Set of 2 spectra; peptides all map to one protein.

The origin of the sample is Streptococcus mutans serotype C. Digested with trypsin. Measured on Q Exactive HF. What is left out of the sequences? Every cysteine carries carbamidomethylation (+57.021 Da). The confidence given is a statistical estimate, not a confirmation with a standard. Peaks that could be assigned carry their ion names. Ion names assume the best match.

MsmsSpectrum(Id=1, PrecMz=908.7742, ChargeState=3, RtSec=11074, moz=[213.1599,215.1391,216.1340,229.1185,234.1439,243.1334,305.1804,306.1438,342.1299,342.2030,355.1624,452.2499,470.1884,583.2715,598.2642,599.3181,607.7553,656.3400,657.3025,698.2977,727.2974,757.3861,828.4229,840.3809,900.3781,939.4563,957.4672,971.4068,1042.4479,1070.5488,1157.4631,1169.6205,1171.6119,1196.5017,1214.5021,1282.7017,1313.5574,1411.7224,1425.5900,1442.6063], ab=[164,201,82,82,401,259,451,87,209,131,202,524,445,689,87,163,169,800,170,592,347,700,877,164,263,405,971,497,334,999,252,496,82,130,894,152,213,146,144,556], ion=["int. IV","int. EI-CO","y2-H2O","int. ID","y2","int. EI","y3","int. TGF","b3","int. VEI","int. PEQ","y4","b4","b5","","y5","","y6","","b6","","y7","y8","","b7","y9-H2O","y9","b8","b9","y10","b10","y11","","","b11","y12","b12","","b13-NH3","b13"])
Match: DPEQIDW[Oxidation]AADGVEIVLEATGFFASK (90%)

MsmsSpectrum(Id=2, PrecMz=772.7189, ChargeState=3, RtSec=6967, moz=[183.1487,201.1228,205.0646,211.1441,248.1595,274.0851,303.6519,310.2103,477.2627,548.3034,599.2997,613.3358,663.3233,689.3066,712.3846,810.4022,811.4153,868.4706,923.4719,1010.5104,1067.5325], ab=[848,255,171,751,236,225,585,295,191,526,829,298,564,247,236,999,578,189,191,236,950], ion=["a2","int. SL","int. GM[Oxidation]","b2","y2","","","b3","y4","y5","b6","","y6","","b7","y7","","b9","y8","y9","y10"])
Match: PIVSSDIVGM[Oxidation]SFGSLFDATQTK (99%)

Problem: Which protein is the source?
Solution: Glyceraldehyde-3-phosphate dehydrogenase (gapC, Q8DVV3).

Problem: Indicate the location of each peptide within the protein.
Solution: DPEQIDWAADGVEIVLEATGFFASK (79-103), PIVSSDIVGMSFGSLFDATQTK (278-299).

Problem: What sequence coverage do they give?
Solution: 14% of the sequence (47 out of 337 residues).